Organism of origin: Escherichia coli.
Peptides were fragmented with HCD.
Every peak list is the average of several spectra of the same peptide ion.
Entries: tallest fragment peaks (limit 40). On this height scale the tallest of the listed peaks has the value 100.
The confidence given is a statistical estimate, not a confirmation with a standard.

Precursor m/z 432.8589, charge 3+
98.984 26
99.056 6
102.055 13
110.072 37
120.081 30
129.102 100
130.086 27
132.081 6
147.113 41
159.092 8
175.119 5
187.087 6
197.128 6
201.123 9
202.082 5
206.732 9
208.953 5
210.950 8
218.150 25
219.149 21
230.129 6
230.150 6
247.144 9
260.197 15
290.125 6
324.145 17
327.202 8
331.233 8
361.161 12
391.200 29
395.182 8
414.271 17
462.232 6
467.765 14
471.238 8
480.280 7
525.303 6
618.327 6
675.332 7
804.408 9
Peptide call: AWHSSSET(+79.97)IAK
Match confidence: 0.50
Also possible: AWHSSS(+79.97)ETIAK 0.20; AWHSS(+79.97)SETIAK 0.15; AWHS(+79.97)SSETIAK 0.15
Organism: Escherichia coli
Marked peaks, assuming the first:
mz,ion
147.113,y1
218.150,y2
331.233,y3
395.182,b3
129.102,y1-H2O
130.086,y1-NH3
201.123,y2-NH3
414.271,y4-H3PO4
804.408,y8-H3PO4
471.238,y9-H3PO4^2+
230.129,a2
102.055,E immonium
110.072,H immonium
159.092,W immonium